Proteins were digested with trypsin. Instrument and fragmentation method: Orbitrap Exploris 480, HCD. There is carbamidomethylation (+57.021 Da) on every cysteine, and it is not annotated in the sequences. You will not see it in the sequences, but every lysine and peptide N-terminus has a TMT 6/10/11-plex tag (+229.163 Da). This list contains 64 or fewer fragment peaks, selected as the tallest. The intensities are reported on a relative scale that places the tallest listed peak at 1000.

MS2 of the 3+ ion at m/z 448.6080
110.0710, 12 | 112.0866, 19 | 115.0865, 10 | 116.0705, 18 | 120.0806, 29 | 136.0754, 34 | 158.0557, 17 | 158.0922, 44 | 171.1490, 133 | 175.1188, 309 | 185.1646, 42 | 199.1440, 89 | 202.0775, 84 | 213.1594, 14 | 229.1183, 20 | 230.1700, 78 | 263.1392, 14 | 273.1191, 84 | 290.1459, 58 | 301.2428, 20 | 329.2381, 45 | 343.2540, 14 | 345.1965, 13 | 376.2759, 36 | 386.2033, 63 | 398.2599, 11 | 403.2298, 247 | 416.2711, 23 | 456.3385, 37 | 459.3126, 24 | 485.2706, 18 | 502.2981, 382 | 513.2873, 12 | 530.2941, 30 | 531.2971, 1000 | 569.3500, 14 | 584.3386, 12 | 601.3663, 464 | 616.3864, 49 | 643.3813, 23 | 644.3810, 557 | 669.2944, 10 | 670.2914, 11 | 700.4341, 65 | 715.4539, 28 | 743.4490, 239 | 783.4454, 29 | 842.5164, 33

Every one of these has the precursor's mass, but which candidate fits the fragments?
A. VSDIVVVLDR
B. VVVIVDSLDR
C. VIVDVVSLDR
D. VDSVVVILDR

A, i.e. VSDIVVVLDR. In terms of matched b and y ions, the counts are 12 for A, 4 for B, 4 for C and 5 for D.

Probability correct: 99%
Interpreted peaks: 112.0866 imm. R-NH3, 158.0922 y1-NH3, 171.1490 internal VV-CO, 175.1188 y1, 185.1646 internal IV-CO, 199.1440 internal VV, 213.1594 internal IV, 229.1183 internal DI, 230.1700 whole tag, 273.1191 y2-NH3, 290.1459 y2, 301.2428 a1, 329.2381 b1, 386.2033 y3-NH3, 398.2599 b2-H2O, 403.2298 y3, 416.2711 b2, 485.2706 y4-NH3, 502.2981 y4, 513.2873 b3-H2O, 531.2971 b3, 584.3386 y5-NH3, 601.3663 y5, 616.3864 a4, 644.3810 b4, 700.4341 y6, 715.4539 a5, 743.4490 b5, 842.5164 b6